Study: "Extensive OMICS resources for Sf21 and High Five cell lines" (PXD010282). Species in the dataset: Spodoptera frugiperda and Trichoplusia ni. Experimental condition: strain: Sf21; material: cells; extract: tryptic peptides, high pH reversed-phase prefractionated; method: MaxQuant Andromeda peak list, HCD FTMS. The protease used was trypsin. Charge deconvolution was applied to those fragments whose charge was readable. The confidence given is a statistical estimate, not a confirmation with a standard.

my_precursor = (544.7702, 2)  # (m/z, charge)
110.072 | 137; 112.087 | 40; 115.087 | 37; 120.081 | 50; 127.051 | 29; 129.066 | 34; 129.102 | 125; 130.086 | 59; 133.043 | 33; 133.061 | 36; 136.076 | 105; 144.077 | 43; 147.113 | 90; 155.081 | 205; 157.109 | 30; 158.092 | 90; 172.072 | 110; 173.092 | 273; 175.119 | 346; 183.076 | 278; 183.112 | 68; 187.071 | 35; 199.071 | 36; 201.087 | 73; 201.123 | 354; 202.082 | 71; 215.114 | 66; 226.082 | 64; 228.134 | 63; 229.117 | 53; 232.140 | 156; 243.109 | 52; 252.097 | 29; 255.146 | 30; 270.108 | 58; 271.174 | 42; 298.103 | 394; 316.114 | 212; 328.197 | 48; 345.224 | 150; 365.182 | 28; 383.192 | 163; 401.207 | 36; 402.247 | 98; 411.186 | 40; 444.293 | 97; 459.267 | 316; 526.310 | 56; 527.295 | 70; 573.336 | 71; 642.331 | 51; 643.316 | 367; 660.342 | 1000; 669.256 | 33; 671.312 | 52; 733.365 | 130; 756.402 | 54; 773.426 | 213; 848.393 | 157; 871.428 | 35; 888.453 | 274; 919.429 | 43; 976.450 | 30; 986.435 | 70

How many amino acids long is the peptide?
Its length is 11 residues.

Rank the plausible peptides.
EADINSGGIGR
Conf.: very high

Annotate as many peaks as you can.
112.087 is imm. R-17 | 157.109 is y1-18 | 158.092 is y1-17 | 173.092 is a2 | 175.119 is y1 | 183.076 is b2-18 | 187.071 is internal AD | 201.087 is b2 | 201.123 is internal DI-28 | 202.082 is internal NS | 215.114 is y2-17 | 228.134 is internal IN | 229.117 is internal DI | 232.140 is y2 | 298.103 is b3-18 | 316.114 is b3 | 328.197 is y3-17 | 345.224 is y3 | 402.247 is y4 | 411.186 is b4-18 | 459.267 is y5 | 642.331 is y7-18 | 643.316 is y7-17 | 660.342 is y7 | 756.402 is y8-17 | 773.426 is y8 | 871.428 is y9-17 | 888.453 is y9

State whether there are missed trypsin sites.
No missed cleavages.

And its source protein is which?
Aminopeptidase (LOC118264921, A0A9R0CYB2, Spodoptera frugiperda), residues 265 to 275.